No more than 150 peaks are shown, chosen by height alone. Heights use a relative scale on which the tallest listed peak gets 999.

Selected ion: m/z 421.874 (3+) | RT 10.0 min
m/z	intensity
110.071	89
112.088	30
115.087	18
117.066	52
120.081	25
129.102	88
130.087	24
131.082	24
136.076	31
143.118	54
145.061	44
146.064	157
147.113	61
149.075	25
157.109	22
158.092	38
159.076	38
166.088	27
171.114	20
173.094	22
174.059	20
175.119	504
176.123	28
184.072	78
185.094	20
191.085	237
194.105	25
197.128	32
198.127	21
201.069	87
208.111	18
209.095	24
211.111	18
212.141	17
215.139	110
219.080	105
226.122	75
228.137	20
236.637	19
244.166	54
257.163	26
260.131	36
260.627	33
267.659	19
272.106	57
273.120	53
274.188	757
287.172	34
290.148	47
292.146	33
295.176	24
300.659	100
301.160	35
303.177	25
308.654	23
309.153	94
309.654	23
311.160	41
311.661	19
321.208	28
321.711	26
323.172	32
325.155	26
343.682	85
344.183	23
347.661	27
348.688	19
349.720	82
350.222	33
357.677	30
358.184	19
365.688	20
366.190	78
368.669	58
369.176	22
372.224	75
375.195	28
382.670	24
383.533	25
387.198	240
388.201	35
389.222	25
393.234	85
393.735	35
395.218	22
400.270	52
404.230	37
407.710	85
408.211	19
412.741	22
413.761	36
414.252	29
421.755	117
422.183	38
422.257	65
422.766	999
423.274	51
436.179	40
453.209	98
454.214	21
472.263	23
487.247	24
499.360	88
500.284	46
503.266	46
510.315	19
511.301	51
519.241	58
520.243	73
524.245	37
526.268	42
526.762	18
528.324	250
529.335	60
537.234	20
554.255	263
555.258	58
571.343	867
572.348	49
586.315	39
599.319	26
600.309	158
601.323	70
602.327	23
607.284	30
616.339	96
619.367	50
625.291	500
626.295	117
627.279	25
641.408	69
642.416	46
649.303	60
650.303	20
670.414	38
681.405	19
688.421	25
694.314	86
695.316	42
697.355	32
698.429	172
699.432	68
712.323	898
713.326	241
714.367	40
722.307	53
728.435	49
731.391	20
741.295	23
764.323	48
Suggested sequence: DPEREHLPDR - fair, 80%
Observed mass: 1262.600 Da
Fragment ions: 175.119 -> y1, 387.198 -> y3, 110.071 -> Imm-H, 273.120 -> y2-NH3, 764.323 -> b6, 290.148 -> y2, 500.284 -> y4, 526.268 -> y8++, 158.092 -> y1-NH3, 388.201 -> y3 M+1, 112.088 -> Imm-R-NH3, 176.123 -> y1 M+1, 194.105 -> y3++, 627.279 -> b5, 383.533 -> y9+++, 382.670 -> b6++, 157.109 -> y1-H2O, 185.094 -> a2

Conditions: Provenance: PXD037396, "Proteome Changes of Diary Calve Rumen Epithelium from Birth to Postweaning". Sample from Bos taurus. Conditions of this sample: strain: Holstein; material: rumen epithelium. The digestion used trypsin. Measured on Q Exactive HF (HCD).